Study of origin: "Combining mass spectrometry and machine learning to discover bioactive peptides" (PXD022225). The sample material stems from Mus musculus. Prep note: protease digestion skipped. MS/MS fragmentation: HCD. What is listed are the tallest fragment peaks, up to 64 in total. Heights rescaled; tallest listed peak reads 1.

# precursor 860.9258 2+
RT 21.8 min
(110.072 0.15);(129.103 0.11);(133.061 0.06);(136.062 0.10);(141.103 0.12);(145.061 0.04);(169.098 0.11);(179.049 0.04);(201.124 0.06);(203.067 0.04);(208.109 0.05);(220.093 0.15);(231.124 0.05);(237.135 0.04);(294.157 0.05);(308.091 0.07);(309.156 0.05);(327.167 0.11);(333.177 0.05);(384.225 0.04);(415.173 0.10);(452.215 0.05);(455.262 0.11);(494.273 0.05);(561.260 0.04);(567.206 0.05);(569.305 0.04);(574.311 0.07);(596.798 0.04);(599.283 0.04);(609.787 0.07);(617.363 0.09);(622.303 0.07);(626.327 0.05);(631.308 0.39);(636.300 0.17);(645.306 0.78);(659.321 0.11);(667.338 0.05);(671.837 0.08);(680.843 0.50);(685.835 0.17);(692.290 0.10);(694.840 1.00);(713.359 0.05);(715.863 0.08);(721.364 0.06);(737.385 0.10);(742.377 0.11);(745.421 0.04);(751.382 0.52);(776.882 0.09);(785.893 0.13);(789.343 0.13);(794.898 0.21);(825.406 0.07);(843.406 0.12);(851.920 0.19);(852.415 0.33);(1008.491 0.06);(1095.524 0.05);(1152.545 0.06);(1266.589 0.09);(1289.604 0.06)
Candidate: APGTKHETWSGHVISN (99%)
Modifications: none
Formula: C75H113N23O24
Precursor error: +2.4 ppm
Protein: Calcium-regulated heat stable protein 1 (Carhsp1, Q9CR86)
Explained peaks:
* 110.072 = imm H
* 133.061 = y1
* 141.103 = a2
* 145.061 = int(SG)
* 169.098 = b2
* 201.124 = int(IS)
* 203.067 = y2-NH3
* 208.109 = b3-H2O
* 220.093 = y2
* 237.135 = int(HV)
* 294.157 = int(GHV)
* 309.156 = b4-H2O
* 327.167 = b4
* 333.177 = y3
* 384.225 = int(PGTK)
* 455.262 = b5
* 569.305 = y5
* 574.311 = b6-H2O
* 626.327 = y6
* 636.300 = b12-H2O(2+)
* 645.306 = b12(2+)
* 685.835 = b13-H2O(2+)
* 694.840 = b13(2+)
* 713.359 = y7
* 721.364 = b7
* 742.377 = b14-H2O(2+)
* 751.382 = b14(2+)
* 776.882 = y14(2+)
* 785.893 = b15-H2O(2+)
* 794.898 = b15(2+)
* 825.406 = y15(2+)
* 851.920 = precursor-H2O(2+)
* 852.415 = precursor-NH3(2+)
* 1008.491 = b9
* 1095.524 = b10
* 1152.545 = b11
* 1266.589 = y11
* 1289.604 = b12